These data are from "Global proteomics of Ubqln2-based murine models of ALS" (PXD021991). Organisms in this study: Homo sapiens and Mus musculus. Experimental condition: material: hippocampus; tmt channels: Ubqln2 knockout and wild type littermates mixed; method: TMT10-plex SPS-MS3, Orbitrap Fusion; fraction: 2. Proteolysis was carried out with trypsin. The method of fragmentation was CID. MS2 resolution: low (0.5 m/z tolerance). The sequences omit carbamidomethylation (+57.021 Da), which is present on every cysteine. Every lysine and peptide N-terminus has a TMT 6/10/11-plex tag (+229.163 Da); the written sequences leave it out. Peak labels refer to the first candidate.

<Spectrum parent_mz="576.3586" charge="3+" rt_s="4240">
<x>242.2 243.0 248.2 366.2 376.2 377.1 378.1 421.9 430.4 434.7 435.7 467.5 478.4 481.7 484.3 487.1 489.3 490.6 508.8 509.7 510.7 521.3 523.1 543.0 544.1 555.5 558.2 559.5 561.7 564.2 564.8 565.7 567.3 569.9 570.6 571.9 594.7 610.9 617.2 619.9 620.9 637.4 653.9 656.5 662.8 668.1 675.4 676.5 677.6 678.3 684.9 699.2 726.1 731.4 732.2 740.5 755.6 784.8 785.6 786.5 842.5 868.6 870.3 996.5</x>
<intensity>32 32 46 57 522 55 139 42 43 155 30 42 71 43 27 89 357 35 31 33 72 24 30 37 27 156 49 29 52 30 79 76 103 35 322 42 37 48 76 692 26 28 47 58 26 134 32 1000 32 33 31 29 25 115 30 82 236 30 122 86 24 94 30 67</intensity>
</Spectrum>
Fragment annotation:
ion	m/z
y1 +K	376.2
y2 +L	489.3
y4 +NQ	731.4
y5^2 +Q	430.4
y6^2 +L	487.1
b4	656.5
b5 +V	755.6
b5^2	378.1
b6 +L	868.6
b6^2	434.7
b7 +Q	996.5
b8^2 +N	555.5
b9^2 +Q	619.9
b10^2 +L	676.5
prec-H2O^3	570.6
y1 iso1	377.1
Match: ANQLVLQNQLK [99%]
Modifications: only the fixed ones
Backbone bonds with an ion: 7 of 10
Residues the ladder does not order: A1-L4